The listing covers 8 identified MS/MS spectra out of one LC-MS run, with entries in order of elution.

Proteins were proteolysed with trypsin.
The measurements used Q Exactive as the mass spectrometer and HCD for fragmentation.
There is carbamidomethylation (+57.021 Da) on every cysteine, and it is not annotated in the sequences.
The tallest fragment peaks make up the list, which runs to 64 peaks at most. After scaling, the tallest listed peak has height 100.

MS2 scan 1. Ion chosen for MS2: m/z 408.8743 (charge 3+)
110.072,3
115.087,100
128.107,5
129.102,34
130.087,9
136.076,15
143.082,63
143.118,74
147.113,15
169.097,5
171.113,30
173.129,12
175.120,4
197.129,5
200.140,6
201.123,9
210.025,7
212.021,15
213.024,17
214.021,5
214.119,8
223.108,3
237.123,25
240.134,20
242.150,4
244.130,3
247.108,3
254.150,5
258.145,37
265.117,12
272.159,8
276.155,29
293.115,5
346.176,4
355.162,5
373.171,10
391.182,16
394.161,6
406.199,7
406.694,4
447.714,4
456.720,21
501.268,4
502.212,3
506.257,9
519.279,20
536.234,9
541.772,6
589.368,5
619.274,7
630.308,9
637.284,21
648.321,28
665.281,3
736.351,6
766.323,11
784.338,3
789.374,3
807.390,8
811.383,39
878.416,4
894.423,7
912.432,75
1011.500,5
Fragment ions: a2 115.087, y1-18 129.102, y1-17 130.087, Imm-Y 136.076, b2 143.082, int(AV-28) 143.118, y1 147.113, int(AV) 171.113, int(VT-28) 173.129, int(VT) 201.123, b3 214.119, int(TY-28) 237.123, int(AAV) 242.150, int(KD) 244.130, int(TY-18) 247.108, int(AVT-18) 254.150, y2-18 258.145, int(TY) 265.117, int(AVT) 272.159, y2 276.155, int(YE) 293.115, y3-18 373.171, y3 391.182, int(TYE) 394.161, y6^2+ 406.199, y7-18^2+ 447.714, y7^2+ 456.720, y4-18 501.268, int(EKDE) 502.212, y8^2+ 506.257, y4 519.279, int(YEKD) 536.234, y9^2+ 541.772, y5-18 630.308, y5 648.321, y6 811.383, y7-18 894.423, y7 912.432, y8 1011.500
Candidates:
- AAAVTYEKDEK - 0.99
Molecular formula: C53H85N13O20
Backbone bonds with an ion: 9 of 10
Order taken from the database: none

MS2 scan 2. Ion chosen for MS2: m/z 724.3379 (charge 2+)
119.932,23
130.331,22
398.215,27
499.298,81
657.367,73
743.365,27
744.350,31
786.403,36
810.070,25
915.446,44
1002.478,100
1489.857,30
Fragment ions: y5 499.298, y7 657.367, y8 786.403, y9 915.446, y10 1002.478
Candidates:
- ATSGESEEGTPGAVR - 0.90
Molecular formula: C57H94N18O26
Backbone bonds with an ion: 5 of 14
Order taken from the database: A1-E5, G9-T10, P11-R15

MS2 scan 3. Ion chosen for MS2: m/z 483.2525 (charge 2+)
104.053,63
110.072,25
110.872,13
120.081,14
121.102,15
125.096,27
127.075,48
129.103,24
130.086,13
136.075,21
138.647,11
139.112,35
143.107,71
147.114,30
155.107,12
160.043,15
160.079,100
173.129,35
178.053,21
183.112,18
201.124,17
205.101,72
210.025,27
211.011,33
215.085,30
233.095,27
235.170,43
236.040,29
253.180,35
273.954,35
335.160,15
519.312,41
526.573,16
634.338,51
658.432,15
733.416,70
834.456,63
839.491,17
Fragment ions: Imm-M 104.053, y1-18 129.103, y1-17 130.086, y1 147.114, y2-17 201.124, a2 205.101, b2-18 215.085, b2 233.095, y5 519.312, y6 634.338, y7 733.416, y8 834.456
Candidates:
- MTVDTSLAK - 0.99
Molecular formula: C40H72N10O15S
Backbone bonds with an ion: 5 of 8
Order taken from the database: T5-A8

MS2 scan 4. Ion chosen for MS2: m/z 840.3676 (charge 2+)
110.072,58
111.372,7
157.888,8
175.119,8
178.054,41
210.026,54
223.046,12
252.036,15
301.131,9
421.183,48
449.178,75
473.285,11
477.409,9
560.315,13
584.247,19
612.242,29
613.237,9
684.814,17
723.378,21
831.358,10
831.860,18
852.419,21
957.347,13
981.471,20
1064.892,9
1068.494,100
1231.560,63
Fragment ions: Imm-H 110.072, y1 175.119, int(HY) 301.131, a4 421.183, b4 449.178, y4 473.285, y5 560.315, a5 584.247, b5 612.242, y11^2+ 684.814, y6 723.378, parent-18^2+ 831.358, parent-17^2+ 831.860, y7 852.419, y8 981.471, y9 1068.494, y10 1231.560
Candidates:
- [-17.0265]-QAEHYSEEYSAINR - 0.99
Molecular formula: C72H102N20O27
Backbone bonds with an ion: 9 of 13
Order taken from the database: Q1-E3, A11-N13

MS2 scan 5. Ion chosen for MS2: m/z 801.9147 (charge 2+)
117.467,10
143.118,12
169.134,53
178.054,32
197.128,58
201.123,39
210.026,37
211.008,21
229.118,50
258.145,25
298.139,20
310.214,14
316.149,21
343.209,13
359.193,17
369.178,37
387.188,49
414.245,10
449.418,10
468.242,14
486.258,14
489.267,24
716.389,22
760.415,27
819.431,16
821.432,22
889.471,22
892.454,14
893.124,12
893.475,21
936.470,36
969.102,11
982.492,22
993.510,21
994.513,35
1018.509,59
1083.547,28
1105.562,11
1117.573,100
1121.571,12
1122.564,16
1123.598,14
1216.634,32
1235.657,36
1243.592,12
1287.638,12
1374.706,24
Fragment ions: a2 201.123, b2 229.118, y2-18 258.145, b3-18 298.139, b3 316.149, a4 359.193, b4-18 369.178, b4 387.188, b5-18 468.242, b5 486.258, y4 489.267, y7 760.415, y8 889.471, y9 1018.509, y10 1117.573, y11 1216.634, y13 1374.706
Candidates:
- VESAVVEESAINVEK - 0.99
Molecular formula: C68H115N17O27
Backbone bonds with an ion: 8 of 14
Order taken from the database: V1-E2, S9-I11, N12-K15
Probable co-eluting peptide: SGESCTYELYAAPR, 2+, precursor 802.36. Ions: y3 343.209, y4 414.245, y7 819.431, y8 982.492, y9 1083.547

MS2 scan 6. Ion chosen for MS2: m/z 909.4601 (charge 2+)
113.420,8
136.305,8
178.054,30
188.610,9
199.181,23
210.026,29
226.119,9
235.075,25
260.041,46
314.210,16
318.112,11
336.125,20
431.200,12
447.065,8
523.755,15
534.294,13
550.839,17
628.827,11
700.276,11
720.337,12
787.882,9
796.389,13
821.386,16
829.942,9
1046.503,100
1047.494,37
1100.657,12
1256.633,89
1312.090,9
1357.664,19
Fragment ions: a2 199.181, int(PQ) 226.119, int(SM[+15.9949]) 235.075, b3 314.210, int(SM[+15.9949]T-18) 318.112, int(SM[+15.9949]T) 336.125, y9^2+ 523.755, y11^2+ 628.827, int(PQTEED) 700.276, y6 720.337, y14-17^2+ 787.882, y14^2+ 796.389, y7 821.386, y9 1046.503, y11 1256.633, y12 1357.664
Candidates:
- LLSM[+15.9949]TPLPQTEEDLSK - 0.90
Molecular formula: C78H132N18O29S
Backbone bonds with an ion: 7 of 15
Order taken from the database: P6-L7, P8-Q9, E11-K16

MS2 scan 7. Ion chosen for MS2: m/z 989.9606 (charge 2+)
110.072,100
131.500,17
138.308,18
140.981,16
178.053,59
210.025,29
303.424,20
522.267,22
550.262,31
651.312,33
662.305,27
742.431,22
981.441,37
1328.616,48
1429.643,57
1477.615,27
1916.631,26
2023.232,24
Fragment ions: Imm-H 110.072, a5 522.267, b5 550.262, b6 651.312, y5 662.305, parent-17^2+ 981.441, y11 1328.616, y12 1429.643, b13 1477.615
Candidates:
- [-17.0265]-QTVTHTFAGDYLCHFAK - 0.90
Molecular formula: C90H127N23O26S
Backbone bonds with an ion: 4 of 16
Order taken from the database: Q1-H5, F7-L12, H14-K17

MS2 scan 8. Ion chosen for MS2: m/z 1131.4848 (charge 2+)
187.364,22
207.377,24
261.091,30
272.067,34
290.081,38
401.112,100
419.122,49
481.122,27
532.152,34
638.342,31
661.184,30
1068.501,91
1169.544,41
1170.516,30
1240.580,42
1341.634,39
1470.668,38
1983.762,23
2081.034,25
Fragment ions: int(EM) 261.091, b2-18 272.067, b2 290.081, b3-18 401.112, b3 419.122, b4-18 532.152, y5 638.342, b5-18 661.184, y9 1068.501, y10 1169.544, y11 1240.580, y12 1341.634, y13 1470.668
Candidates:
- ECEMEIETATPMSDYLTNK - 0.90
Molecular formula: C93H148N22O37S3
Backbone bonds with an ion: 8 of 18
Order taken from the database: E1-C2, M4-I6, P11-D14, Y15-K19